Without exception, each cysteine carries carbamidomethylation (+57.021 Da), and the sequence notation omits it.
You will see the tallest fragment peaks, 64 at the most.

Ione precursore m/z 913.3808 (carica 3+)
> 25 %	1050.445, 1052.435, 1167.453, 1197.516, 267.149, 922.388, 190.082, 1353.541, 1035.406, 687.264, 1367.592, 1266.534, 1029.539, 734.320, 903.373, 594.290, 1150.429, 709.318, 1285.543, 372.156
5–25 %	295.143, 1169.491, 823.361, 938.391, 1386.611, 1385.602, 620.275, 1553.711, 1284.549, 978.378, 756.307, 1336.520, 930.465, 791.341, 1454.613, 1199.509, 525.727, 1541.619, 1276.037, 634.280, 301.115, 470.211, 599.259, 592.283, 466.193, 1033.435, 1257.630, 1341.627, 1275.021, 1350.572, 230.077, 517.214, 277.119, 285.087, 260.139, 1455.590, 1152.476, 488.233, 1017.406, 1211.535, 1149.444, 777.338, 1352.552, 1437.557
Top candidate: FFTSHNGMQFSTWDNDNDKFEGN [almost certain]
Elemental formula: C120H160N32O41S
Calculated monoisotopic mass: 2737.1139 Da
Precursor error: +2.4 ppm
Share of listed intensity explained: 71%
Protein match: Fibrinogen gamma chain (FGG, P02679)
Position in protein: 329-351
Protein's organism: Homo sapiens
Precursor neutral mass: 2737.121 Da
Stretches of unproven order: T3-H5, F20-E21, G22-N23
Fragment ions: y2 190.082 | internal-DN 230.077 | a2 267.149 | internal-FE 277.119 | b2 295.143 | y3-H2O 301.115 | y4 466.193 | b9-NH3++ 517.214 | b9++ 525.727 | y5 594.290 | b10++ 599.259 | b5 620.275 | y6 709.318 | b6 734.320 | b13-H2O++ 777.338 | b7 791.341 | y7 823.361 | b8 922.388 | y8 938.391 | b9-NH3 1033.435 | y9-NH3 1035.406 | b9 1050.445 | y9 1052.435 | y10-H2O 1149.444 | y10-NH3 1150.429 | y10 1167.453 | b10 1197.516 | b11-H2O 1266.534 | b21++ 1275.021 | b11 1284.549 | b11 isotope 1285.543 | y11-NH3 1336.520 | y11 1353.541 | b12-H2O 1367.592 | b12 1385.602 | b12 isotope 1386.611 | y12-NH3 1437.557 | y13 1541.619

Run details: The origin of the sample is Homo sapiens. Sample conditions: material: peripheral blood mononuclear cell nuclear extract; treatment: none (nuclear proteome); extract: nuclear extract, FASP digest; method: label-free, SAX fractionation; fraction: SAX pH 3. Peptide fragmentation: HCD.